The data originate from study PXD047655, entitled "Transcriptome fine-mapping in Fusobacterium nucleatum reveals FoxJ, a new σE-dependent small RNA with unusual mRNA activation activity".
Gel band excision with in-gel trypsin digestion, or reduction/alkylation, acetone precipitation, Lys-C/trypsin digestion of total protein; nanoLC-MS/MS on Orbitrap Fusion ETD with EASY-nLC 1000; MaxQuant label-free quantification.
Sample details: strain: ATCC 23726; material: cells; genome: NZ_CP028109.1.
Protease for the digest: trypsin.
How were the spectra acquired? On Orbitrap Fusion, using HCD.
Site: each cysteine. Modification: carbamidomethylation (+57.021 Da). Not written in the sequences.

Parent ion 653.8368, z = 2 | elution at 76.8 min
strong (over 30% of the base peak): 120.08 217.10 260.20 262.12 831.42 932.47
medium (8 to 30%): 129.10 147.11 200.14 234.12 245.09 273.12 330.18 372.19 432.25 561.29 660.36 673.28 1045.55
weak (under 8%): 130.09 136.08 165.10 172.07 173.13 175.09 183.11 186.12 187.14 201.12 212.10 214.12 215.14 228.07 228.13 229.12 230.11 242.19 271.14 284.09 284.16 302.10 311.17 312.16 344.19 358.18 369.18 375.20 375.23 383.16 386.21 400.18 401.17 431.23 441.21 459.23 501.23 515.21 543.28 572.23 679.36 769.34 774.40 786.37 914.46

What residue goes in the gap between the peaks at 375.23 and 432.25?
The residue mass of glycine (G) is 57.02, which matches the gap of 57.02.

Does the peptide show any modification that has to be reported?
No modification to report.

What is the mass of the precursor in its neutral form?
Subtract 1.00728 from the m/z and multiply the result by 2: 1305.659 Da.

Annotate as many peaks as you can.
y1 +K at 147.11, y2 +I at 260.20, y3 +D at 375.23, y4 +G at 432.25, y5 +E at 561.29, y6 +V at 660.36, y7 +N at 774.40, y8 +G at 831.42, y9 +T at 932.47, y10 +L at 1045.55, b2 +FN at 262.12, b3 +L at 375.20, y1-H2O at 129.10, y1-NH3 at 130.09, y2-H2O at 242.19, y5-H2O at 543.28, y9-H2O at 914.46, b2-NH3 at 245.09, b3-NH3 at 358.18, b4-NH3 at 459.23, a2 at 234.12, int. GN at 172.07, int. NV-CO at 186.12, int. LT-CO at 187.14, int. NL-CO at 200.14, int. VE-CO at 201.12, int. NV at 214.12, int. LT at 215.14, int. NL at 228.13, int. VE at 229.12, int. GNV at 271.14, int. TGN at 273.12, int. EGD-H2O at 284.09, int. EGD at 302.10, int. TGNV at 372.19, int. NLTG at 386.21, int. GNVE at 400.18, int. VEGD at 401.17, immonium F at 120.08

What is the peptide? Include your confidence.
FNLTGNVEGDIK
Conf.: 0.99